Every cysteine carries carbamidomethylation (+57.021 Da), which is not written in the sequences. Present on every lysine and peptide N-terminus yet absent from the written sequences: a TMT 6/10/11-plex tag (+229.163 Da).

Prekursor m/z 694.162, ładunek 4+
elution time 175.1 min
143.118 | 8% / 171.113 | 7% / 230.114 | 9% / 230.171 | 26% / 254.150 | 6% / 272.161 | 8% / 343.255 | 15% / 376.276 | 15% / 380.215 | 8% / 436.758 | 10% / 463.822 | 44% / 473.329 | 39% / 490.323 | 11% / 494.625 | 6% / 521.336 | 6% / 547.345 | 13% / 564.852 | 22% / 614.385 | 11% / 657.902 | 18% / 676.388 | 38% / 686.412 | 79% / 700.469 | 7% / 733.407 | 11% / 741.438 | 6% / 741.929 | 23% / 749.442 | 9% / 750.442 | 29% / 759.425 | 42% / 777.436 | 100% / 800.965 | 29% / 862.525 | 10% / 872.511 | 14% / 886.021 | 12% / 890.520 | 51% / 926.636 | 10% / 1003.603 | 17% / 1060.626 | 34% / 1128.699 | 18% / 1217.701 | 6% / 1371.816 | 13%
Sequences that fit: {"LFGETILGLTQGSVSDLLARPK": "99%"}
Modifications: only the fixed ones
Formula: C120[13C]8H215N29[15N]2O36
Intensity explained: 95%
Bonds covered: 19 of 21
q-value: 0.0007
Protein's organism: Homo sapiens
Peaks accounted for:
| m/z | ion |
|---|---|
| 376.276 | y1+ |
| 473.329 | y2+ |
| 700.469 | y4+ |
| 926.636 | y6+ |
| 463.822 | y6++ |
| 521.336 | y7++ |
| 1128.699 | y8+ |
| 564.852 | y8++ |
| 614.385 | y9++ |
| 657.902 | y10++ |
| 1371.816 | y11+ |
| 686.412 | y11++ |
| 750.442 | y12++ |
| 800.965 | y13++ |
| 886.021 | y15++ |
| 343.255 | b1+ |
| 490.323 | b2+ |
| 547.345 | b3+ |
| 676.388 | b4+ |
| 777.436 | b5+ |
| 890.520 | b6+ |
| 1003.603 | b7+ |
| 1060.626 | b8+ |
| 741.438 | y12-H2O++ |
| 741.929 | y12-NH3++ |
| 759.425 | b5-H2O+ |
| 872.511 | b6-H2O+ |
| 749.442 | a5+ |
| 862.525 | a6+ |
| 143.118 | internal-LG-CO |
| 171.113 | internal-LG |
| 230.114 | internal-TQ |
| 254.150 | internal-GLT-H2O |
| 272.161 | internal-GLT |
| 230.171 | intact tag |

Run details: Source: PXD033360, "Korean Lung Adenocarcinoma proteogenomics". The sample material stems from Homo sapiens. The sample: material: lung tissue; clinical group: never-smoker lung adenocarcinoma without EGFR or ALK alteration; extract: tryptic peptides, high-pH reversed-phase fraction, global proteome; fraction: 5. The peptides come from proteins digested with trypsin. Mass spectrometer Q Exactive, fragmentation HCD.